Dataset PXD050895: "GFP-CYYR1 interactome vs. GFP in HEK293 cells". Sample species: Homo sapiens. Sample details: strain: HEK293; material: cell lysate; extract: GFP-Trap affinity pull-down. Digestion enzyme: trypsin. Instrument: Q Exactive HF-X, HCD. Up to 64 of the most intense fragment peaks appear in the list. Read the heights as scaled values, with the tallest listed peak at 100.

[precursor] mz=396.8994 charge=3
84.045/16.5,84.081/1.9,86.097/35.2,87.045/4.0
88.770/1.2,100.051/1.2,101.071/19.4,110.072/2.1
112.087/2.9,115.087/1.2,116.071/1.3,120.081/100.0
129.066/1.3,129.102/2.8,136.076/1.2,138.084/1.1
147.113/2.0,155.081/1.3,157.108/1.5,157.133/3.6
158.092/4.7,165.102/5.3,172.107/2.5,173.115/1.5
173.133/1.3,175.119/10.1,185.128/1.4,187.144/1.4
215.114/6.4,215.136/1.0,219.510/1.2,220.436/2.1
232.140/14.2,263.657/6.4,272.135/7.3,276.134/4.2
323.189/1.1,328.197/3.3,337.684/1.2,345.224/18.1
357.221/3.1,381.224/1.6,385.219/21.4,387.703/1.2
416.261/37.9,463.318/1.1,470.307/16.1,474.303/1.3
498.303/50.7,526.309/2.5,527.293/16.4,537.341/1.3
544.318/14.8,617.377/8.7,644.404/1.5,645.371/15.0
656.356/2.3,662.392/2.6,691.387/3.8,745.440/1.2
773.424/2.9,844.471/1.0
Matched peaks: 84.045 immonium Q-NH3, 86.097 immonium L/I, 101.071 immonium Q, 112.087 immonium R-NH3, 120.081 immonium F, 157.108 y1-H2O, 157.133 internal-AL-CO, 158.092 y1-NH3, 173.115 y3++, 175.119 y1, 185.128 internal-AL, 215.114 y2-NH3, 232.140 y2, 272.135 b2, 276.134 internal-FQ, 323.189 b5++, 328.197 y3-NH3, 337.684 y6-NH3++, 345.224 y3, 357.221 a3, 385.219 b3, 416.261 y4, 470.307 a4, 498.303 b4, 527.293 y5-NH3, 544.318 y5, 617.377 a5, 645.371 b5, 691.387 y6, 745.440 a6, 773.424 b6, 844.471 b7
Putative peptide: RDLLFQALGR, 99%
Modified residues: none; Formula: C53H89N17O14; Explained intensity: 88%; Protein match: Phenylalanine--tRNA ligase beta subunit (FARSB, Q9NSD9); Residues whose order the peaks leave open: R1-D2